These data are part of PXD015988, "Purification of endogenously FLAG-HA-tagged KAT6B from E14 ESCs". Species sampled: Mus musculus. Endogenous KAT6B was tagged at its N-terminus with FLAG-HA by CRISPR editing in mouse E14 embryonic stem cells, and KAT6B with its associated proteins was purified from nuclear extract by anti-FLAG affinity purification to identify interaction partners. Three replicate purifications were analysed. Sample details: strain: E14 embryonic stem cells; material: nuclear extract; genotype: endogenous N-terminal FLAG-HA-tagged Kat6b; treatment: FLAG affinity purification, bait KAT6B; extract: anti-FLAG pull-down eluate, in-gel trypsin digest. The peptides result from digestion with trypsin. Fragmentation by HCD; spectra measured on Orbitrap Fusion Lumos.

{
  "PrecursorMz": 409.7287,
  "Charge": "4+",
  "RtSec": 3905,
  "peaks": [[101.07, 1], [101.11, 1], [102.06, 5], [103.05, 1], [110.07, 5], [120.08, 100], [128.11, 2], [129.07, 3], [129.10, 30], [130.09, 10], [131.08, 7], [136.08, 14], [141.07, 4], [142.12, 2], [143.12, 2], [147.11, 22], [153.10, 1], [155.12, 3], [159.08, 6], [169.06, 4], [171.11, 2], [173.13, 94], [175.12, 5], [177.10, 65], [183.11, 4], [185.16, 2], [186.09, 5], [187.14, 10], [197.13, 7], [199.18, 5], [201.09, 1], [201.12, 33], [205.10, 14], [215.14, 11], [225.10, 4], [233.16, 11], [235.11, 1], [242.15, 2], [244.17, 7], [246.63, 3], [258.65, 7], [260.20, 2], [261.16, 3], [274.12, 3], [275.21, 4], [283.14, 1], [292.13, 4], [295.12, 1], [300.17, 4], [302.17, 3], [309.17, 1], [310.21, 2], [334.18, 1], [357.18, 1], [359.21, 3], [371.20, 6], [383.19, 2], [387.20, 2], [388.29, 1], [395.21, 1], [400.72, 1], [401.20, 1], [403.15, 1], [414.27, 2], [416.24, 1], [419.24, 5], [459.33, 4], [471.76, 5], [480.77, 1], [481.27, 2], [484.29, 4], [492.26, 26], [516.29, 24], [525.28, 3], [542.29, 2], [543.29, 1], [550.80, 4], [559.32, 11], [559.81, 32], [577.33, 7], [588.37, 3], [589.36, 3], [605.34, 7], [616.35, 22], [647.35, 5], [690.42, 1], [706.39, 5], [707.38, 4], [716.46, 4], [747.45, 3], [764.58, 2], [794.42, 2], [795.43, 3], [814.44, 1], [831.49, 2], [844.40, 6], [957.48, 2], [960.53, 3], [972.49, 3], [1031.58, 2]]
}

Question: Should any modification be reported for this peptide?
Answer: Nope.

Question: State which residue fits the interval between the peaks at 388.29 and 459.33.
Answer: The peaks are 71.04 apart, matching alanine (A) with residue mass 71.04.

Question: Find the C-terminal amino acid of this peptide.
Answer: Residue: lysine (K).

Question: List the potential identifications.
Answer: {"GFSLLSAEDKEALKK": "99%"}

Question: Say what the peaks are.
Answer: 147.11 -> y1, 275.21 -> y2, 388.29 -> y3, 459.33 -> y4, 588.37 -> y5, 716.46 -> y6, 831.49 -> y7, 960.53 -> y8, 480.77 -> y8²⁺, 1031.58 -> y9, 516.29 -> y9²⁺, 559.81 -> y10²⁺, 616.35 -> y11²⁺, 205.10 -> b2, 292.13 -> b3, 129.10 -> y1-H2O, 130.09 -> y1-NH3, 471.76 -> y8-H2O²⁺, 550.80 -> y10-H2O²⁺, 274.12 -> b3-H2O, 387.20 -> b4-H2O, 177.10 -> a2, 131.08 -> internal SA-CO, 141.07 -> internal SA-H2O, 159.08 -> internal SA, 173.13 -> internal SL-CO, 183.11 -> internal SL-H2O, 201.09 -> internal AE, 201.12 -> internal SL, 235.11 -> internal FS, 401.20 -> internal LSAE, 101.11 -> imm. K, 102.06 -> imm. E, 120.08 -> imm. F, 481.27 -> y8²⁺ M+1

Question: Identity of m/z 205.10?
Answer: m/z 205.10, ion b2, the first 2 residues (GF), charge 1+.

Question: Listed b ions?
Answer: b2 and b3.

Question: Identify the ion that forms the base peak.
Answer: m/z 120.08: imm. F, the immonium ion of phenylalanine.